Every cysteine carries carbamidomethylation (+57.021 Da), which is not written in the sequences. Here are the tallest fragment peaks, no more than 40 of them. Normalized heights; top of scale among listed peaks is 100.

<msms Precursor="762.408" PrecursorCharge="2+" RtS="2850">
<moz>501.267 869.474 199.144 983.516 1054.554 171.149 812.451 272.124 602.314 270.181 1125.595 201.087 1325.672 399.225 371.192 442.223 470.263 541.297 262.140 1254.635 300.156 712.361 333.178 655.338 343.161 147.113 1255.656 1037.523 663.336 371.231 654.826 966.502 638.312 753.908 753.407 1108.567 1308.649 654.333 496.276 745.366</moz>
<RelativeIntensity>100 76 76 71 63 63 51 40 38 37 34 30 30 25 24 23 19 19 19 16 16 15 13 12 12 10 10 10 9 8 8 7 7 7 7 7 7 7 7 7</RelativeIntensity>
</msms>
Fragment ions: y(5) (501.267), y(9) (869.474), b(2) (199.144), y(10) (983.516), y(11) (1054.554), a(2) (171.149), y(8) (812.451), int(AEA) (272.124), y(6) (602.314), b(3) (270.181), y(12) (1125.595), int(AE) (201.087), y(14) (1325.672), b(4) (399.225), int(VAEA) (371.192), b(5) (470.263), b(6) (541.297), y(2) (262.140), y(13) (1254.635), int(VAE) (300.156), b(8) (712.361), y(3) (333.178), b(7) (655.338), int(AEAA) (343.161), y(1) (147.113), y(11)-NH3 (1037.523), y(14)++ (663.336), a(4) (371.231), y(14)-NH3++ (654.826), b(7)-NH3 (638.312), p-H2O++ 13C (753.908), p-H2O++ (753.407), y(12)-NH3 (1108.567), y(14)-NH3 (1308.649), y(14)-H2O++ (654.333)
Top candidate: VVAEAANGPITPAADK
Certainty: confident
Modifications: none | Calculated mass: 1522.7991 Da | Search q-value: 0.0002 | Protein match: Glutamate dehydrogenase (WBGene00304687, A0A8R1V652) | Protein's organism: Pristionchus pacificus

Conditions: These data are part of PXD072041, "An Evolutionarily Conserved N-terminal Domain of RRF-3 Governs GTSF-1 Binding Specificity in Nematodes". The study covers Caenorhabditis briggsae and Pristionchus pacificus. The sample: material: whole animals (gravid adults); genotype: wild type; treatment: IgG control (rabbit IgG); time: adult; extract: immunoprecipitation. Digestion protease: trypsin. Spectra were acquired by HCD fragmentation; the instrument was Q Exactive Plus.